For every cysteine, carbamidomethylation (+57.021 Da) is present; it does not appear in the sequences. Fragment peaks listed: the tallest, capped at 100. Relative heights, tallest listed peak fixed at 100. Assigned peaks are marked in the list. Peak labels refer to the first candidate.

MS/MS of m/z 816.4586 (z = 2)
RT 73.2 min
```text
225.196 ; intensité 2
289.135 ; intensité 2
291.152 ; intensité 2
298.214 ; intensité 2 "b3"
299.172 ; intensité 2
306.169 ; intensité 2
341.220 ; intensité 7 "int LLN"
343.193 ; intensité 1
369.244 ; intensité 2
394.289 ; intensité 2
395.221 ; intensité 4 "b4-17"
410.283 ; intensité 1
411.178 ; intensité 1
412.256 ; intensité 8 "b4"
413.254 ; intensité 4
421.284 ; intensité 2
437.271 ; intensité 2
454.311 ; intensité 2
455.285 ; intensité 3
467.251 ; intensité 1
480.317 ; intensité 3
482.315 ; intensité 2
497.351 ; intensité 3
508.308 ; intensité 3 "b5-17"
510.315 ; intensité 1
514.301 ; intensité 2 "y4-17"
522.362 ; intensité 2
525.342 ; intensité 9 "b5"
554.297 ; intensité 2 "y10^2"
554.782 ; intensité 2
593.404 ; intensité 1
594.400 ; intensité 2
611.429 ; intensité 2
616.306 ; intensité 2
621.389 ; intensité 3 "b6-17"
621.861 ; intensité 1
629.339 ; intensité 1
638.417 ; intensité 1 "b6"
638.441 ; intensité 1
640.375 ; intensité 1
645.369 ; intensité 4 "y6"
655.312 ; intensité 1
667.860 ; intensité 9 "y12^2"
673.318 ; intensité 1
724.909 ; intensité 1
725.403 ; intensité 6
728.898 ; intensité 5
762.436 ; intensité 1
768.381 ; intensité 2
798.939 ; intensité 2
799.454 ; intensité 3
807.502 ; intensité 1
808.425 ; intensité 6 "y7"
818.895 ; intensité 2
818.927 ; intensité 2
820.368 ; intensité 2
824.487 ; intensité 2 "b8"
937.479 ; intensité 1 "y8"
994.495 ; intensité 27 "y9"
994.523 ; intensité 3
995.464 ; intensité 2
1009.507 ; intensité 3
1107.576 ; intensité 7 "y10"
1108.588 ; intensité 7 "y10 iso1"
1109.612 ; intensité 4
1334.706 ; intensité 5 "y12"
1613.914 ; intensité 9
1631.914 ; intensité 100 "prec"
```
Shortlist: {"ALLNLLGEYGGKIDR": "99%"}
Modified residues: none
Formula: C73H122N20O22
Intensity explained: 67%
Backbone bonds with an ion: 7 of 14
Taxon: Flavobacterium johnsoniae
Precursor neutral mass: 1630.903 Da
Order not fixed by the main ion series: A1-L3, G10-R15

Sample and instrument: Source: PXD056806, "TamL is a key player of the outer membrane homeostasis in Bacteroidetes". The sample comes from Flavobacterium johnsoniae. Cleaved with trypsin. The instrument in this experiment was timsTOF Pro.